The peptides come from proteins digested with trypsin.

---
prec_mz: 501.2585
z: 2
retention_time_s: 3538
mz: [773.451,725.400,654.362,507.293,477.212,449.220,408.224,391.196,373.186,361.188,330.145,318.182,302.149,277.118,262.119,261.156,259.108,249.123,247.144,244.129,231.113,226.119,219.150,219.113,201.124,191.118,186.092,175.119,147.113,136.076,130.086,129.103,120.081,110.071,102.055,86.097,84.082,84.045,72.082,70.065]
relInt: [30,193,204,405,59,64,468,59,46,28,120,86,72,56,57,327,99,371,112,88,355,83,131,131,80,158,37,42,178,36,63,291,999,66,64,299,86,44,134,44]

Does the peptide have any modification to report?
None.

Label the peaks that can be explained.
{"y(1) +K": 147.113, "y(2) +N": 261.156, "y(3) +F": 408.224, "y(4) +V": 507.293, "y(5) +F": 654.362, "y(6) +A": 725.400, "b(2) +EF": 277.118, "y(1)-H2O": 129.103, "y(1)-NH3": 130.086, "y(2)-NH3": 244.129, "y(3)-NH3": 391.196, "b(2)-H2O": 259.108, "b(3)-H2O": 330.145, "b(4)-H2O": 477.212, "a(1)": 102.055, "a(2)": 249.123, "int FA-CO": 191.118, "int FA": 219.113, "int FV-CO": 219.150, "int FV": 247.144, "int FN": 262.119, "int AFV": 318.182, "int VFN": 361.188, "Imm-V": 72.082, "Imm-E-H2O": 84.045, "Imm-K-NH3": 84.082, "Imm-F": 120.081}

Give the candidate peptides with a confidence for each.
EFAFVFNK
Match probability: 99%

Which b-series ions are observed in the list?
b2.

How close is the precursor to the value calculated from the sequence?
Taking 501.2582 as the calculated m/z, the error equals +0.6 ppm.

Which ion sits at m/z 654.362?
The ion at m/z 654.362 is y(5), corresponding to the last 5 residues (FVFNK), charge 1+.

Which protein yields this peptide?
UBC core domain-containing protein (SMACR_04345, A0A8S9A0L8), residues 53 to 60.